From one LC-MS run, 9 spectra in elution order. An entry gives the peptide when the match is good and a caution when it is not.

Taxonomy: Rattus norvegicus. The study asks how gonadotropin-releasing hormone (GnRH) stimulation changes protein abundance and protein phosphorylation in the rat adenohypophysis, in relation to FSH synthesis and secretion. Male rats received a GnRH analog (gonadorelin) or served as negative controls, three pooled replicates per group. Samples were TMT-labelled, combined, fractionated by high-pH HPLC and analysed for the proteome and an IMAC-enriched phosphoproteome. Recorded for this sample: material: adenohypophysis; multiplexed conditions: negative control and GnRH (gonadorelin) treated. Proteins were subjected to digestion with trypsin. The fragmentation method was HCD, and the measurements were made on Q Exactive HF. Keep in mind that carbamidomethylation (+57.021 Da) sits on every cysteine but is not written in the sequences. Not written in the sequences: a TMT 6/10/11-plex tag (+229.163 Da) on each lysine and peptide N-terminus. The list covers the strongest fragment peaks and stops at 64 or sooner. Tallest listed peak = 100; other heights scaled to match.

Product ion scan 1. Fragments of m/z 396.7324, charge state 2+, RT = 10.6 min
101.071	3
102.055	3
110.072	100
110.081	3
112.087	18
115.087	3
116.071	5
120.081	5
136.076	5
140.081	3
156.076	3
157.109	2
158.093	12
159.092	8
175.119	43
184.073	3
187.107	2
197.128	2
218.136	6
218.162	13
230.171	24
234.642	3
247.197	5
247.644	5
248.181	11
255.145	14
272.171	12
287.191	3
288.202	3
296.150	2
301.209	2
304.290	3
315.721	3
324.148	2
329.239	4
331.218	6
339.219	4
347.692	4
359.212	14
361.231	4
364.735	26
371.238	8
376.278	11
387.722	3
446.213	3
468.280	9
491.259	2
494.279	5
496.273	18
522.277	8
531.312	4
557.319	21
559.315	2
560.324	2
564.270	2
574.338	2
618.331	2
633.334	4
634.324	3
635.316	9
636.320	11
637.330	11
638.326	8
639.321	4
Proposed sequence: unidentified

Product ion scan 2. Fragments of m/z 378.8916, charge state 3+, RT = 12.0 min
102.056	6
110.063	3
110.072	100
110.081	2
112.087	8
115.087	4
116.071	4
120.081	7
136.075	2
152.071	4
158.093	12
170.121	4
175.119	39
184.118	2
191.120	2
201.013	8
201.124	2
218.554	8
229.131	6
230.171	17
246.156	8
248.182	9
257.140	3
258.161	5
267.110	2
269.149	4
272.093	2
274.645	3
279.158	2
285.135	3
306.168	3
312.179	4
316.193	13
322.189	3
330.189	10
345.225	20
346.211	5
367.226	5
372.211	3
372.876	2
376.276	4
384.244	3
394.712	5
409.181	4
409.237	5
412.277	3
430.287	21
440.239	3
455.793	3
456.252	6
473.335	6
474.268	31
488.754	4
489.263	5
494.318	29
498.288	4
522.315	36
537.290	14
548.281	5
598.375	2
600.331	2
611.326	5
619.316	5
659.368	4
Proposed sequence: LSPAPQHR
Estimated probability: 75%
Labelled peaks:
102.056	6	unassigned
110.063	3	unassigned
110.072	100	immonium H
110.081	2	unassigned
112.087	8	immonium R-NH3
115.087	4	unassigned
116.071	4	unassigned
120.081	7	unassigned
136.075	2	unassigned
152.071	4	unassigned
158.093	12	y1-NH3+
170.121	4	unassigned
175.119	39	y1+
184.118	2	unassigned
191.120	2	unassigned
201.013	8	unassigned
201.124	2	unassigned
218.554	8	unassigned
229.131	6	unassigned
230.171	17	intact tag
246.156	8	unassigned
248.182	9	unassigned
257.140	3	unassigned
258.161	5	unassigned
267.110	2	unassigned
269.149	4	y4++
272.093	2	unassigned
274.645	3	unassigned
279.158	2	unassigned
285.135	3	unassigned
306.168	3	unassigned
312.179	4	y2+
316.193	13	unassigned
322.189	3	unassigned
330.189	10	unassigned
345.225	20	unassigned
346.211	5	unassigned
367.226	5	unassigned
372.211	3	unassigned
372.876	2	unassigned
376.276	4	unassigned
384.244	3	unassigned
394.712	5	unassigned
409.181	4	unassigned
409.237	5	unassigned
412.277	3	b2-H2O+
430.287	21	b2+
440.239	3	y3+
455.793	3	unassigned
456.252	6	unassigned
473.335	6	unassigned
474.268	31	unassigned
488.754	4	unassigned
489.263	5	unassigned
494.318	29	unassigned
498.288	4	unassigned
522.315	36	unassigned
537.290	14	y4+
548.281	5	unassigned
598.375	2	b4+
600.331	2	unassigned
611.326	5	unassigned
619.316	5	unassigned
659.368	4	unassigned

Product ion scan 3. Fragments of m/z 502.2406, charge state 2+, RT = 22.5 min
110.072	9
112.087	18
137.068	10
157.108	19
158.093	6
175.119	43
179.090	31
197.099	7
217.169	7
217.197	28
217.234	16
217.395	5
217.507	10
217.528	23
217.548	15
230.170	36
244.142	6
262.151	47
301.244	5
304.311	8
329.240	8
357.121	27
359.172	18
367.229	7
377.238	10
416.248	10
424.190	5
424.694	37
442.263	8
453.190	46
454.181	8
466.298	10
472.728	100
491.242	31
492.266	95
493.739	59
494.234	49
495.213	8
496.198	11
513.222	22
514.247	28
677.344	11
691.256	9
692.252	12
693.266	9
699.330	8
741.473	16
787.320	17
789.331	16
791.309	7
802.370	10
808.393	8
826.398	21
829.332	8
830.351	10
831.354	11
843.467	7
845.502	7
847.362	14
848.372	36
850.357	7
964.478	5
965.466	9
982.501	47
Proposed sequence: no peptide assigned

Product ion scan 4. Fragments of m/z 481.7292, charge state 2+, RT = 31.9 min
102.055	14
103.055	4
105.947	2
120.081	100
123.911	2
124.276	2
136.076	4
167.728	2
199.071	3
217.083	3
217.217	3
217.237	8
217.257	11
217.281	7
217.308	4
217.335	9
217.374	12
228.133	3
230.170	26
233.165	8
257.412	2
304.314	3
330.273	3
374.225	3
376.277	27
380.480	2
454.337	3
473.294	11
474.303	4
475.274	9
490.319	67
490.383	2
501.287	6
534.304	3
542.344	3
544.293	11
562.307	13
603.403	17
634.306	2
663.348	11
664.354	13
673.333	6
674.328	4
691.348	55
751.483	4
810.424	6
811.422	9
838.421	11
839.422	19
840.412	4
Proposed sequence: unidentified

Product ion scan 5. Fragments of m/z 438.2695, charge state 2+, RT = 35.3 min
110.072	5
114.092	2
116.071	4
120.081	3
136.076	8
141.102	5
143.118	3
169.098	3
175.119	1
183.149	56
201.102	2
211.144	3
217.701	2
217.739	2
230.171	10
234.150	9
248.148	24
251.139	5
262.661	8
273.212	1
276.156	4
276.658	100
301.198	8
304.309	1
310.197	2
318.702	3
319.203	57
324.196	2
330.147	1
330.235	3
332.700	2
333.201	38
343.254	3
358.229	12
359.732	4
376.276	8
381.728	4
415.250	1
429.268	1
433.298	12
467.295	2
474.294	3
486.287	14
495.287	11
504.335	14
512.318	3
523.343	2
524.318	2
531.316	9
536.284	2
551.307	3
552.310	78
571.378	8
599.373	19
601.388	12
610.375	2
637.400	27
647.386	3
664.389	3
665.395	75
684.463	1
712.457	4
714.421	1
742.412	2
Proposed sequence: none found

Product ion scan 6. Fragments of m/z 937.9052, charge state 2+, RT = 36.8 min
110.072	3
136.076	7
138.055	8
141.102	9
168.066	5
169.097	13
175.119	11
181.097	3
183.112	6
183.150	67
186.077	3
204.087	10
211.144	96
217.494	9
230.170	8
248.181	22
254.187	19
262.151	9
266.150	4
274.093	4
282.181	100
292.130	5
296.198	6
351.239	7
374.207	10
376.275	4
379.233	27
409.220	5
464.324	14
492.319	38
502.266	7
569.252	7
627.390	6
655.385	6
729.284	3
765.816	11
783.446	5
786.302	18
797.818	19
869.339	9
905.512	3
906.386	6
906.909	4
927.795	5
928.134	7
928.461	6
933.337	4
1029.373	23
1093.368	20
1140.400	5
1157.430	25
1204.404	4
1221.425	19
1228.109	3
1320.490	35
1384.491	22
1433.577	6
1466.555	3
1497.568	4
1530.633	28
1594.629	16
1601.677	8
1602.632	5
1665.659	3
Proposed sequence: no reliable match

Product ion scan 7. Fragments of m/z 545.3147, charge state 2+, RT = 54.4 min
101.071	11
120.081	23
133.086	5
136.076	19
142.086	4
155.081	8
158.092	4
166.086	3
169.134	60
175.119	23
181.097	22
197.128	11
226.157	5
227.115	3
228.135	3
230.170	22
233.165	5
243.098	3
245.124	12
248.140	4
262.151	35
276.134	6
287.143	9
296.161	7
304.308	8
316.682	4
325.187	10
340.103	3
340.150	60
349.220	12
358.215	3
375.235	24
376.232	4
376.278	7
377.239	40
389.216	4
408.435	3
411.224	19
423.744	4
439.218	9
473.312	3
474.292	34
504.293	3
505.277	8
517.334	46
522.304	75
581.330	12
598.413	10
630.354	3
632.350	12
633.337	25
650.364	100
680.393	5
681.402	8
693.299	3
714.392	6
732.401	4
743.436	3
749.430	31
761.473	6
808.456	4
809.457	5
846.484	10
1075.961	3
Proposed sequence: unassigned

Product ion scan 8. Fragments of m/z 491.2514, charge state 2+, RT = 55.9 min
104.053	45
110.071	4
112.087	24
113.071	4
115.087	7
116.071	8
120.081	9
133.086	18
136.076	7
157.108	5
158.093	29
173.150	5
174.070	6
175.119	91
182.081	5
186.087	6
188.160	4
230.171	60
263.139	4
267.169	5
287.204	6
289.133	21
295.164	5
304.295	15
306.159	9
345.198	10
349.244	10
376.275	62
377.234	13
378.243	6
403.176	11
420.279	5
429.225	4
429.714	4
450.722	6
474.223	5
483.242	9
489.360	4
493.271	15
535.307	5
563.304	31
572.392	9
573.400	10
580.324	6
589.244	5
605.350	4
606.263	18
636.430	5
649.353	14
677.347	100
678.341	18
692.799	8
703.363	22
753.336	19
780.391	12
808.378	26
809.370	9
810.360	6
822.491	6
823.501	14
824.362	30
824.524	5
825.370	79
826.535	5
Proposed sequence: unidentified

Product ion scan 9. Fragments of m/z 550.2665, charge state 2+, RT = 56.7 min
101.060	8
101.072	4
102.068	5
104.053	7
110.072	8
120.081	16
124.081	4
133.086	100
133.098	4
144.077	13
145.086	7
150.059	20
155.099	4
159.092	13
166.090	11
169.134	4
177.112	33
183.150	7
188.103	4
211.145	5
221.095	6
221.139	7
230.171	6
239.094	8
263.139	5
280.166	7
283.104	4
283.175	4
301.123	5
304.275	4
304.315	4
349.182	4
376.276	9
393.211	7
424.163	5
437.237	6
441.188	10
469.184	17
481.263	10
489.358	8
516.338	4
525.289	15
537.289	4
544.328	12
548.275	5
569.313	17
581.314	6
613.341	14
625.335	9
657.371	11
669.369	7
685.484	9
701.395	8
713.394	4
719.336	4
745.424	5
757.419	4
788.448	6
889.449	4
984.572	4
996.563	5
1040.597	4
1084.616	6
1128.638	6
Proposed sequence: unidentified